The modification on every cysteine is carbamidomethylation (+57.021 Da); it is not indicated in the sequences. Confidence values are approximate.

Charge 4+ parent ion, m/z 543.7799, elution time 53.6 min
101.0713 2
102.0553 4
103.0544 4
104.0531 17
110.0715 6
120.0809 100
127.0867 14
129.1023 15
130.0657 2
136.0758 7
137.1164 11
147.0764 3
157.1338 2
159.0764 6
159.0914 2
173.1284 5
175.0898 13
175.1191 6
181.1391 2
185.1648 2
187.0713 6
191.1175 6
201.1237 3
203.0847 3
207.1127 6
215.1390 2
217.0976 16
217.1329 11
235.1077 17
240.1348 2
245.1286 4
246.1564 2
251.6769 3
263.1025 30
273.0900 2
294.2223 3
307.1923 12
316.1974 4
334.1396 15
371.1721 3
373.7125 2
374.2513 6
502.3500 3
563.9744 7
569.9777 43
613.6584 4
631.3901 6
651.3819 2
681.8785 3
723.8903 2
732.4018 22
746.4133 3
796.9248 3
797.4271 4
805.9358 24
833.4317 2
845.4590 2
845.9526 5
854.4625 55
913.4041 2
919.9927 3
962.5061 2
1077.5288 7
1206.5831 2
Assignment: FDAMPFTLRAFEDEKKAR [confident, 99%]
PTMs: none; Precursor error: +3.3 ppm; Organism: Homo sapiens; Residues the ladder does not order: F1-D2, L8-E12
Assignments:
102.0553: imm E
104.0531: imm M
120.0809: imm F
159.0764: int(DA-CO)
175.0898: int(AM-CO)
175.1191: y1
187.0713: int(DA)
203.0847: int(AM)
215.1390: int(TL)
217.1329: int(PF-CO)
235.1077: a2
245.1286: int(PF)
246.1564: y2
251.6769: y4++
263.1025: b2
307.1923: y5-H2O++
316.1974: y5++
334.1396: b3
373.7125: y6++
374.2513: y3
502.3500: y4
569.9777: y14+++
613.6584: y15+++
631.3901: y5
681.8785: y11++
723.8903: y12-NH3++
732.4018: y12++
746.4133: y6
796.9248: y13-H2O++
797.4271: y13-NH3++
805.9358: y13++
845.4590: y14-H2O++
845.9526: y14-NH3++
854.4625: y14++

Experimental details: The sample was taken from Homo sapiens. Proteolytic enzyme: trypsin. The technique used to fragment the peptides was HCD.